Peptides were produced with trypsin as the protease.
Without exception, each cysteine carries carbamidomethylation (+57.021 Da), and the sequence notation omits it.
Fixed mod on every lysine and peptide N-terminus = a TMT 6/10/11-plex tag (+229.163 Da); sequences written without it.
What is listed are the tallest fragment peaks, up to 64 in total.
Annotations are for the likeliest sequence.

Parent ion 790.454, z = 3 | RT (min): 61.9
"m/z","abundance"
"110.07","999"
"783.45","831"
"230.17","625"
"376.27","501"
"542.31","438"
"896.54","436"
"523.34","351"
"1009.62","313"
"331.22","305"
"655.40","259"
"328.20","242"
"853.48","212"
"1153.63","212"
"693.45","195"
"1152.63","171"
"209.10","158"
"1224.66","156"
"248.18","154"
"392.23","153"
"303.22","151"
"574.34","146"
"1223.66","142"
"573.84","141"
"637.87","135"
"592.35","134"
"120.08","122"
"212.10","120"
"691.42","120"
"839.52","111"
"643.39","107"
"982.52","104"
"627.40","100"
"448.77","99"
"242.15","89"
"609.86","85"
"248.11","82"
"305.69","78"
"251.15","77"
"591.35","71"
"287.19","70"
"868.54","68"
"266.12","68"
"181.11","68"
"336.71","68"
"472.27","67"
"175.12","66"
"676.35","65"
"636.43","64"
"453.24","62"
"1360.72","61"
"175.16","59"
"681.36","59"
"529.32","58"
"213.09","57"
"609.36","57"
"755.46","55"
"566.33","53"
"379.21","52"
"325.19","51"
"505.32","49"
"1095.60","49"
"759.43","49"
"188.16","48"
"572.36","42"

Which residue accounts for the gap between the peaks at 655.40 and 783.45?
The interval measures 128.05 and matches glutamine (Q), residue mass 128.06.

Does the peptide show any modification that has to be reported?
No, nothing to report.

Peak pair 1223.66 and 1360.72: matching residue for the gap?
The separation is 137.06, consistent with histidine (H) at residue mass 137.06.

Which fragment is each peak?
376.27 y1 +K; 523.34 y2 +F; 636.43 y3 +L; 693.45 y4 +G; 853.48 y5 +C; 982.52 y6 +E; 1095.60 y7 +L; 1152.63 y8 +G; 1223.66 y9 +A; 1360.72 y10 +H; 331.22 b1 +T; 542.31 b3 +PN; 655.40 b4 +I; 783.45 b5 +Q; 896.54 b6 +I; 1009.62 b7 +I; 573.84 b8++ +H; 609.36 b9++ +A; 637.87 b10++ +G; 303.22 a1; 627.40 a4; 755.46 a5; 868.54 a6; 181.11 int(HA-CO); 209.10 int(HA); 212.10 int(PN); 242.15 int(IQ); 251.15 int(IH); 266.12 int(HAG); 325.19 int(PNI); 379.21 int(IHAG); 453.24 int(PNIQ); 566.33 int(PNIQI); 110.07 imm. H; 120.08 imm. F; 230.17 whole tag; 574.34 b8++ isotope; 609.86 b9++ isotope; 1153.63 y8 isotope; 1224.66 y9 isotope

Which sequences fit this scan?
TPNIQIIHAGLECGLFK (very high)

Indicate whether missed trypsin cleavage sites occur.
Count: 0.

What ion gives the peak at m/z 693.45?
For m/z 693.45, the assignment is y4: the last 4 residues (GLFK), charge 1+.

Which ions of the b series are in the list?
b1, b3, b4, b5, b6, b7, b8, b9 and b10.

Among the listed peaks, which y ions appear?
y1, y2, y3, y4, y5, y6, y7, y8, y9 and y10.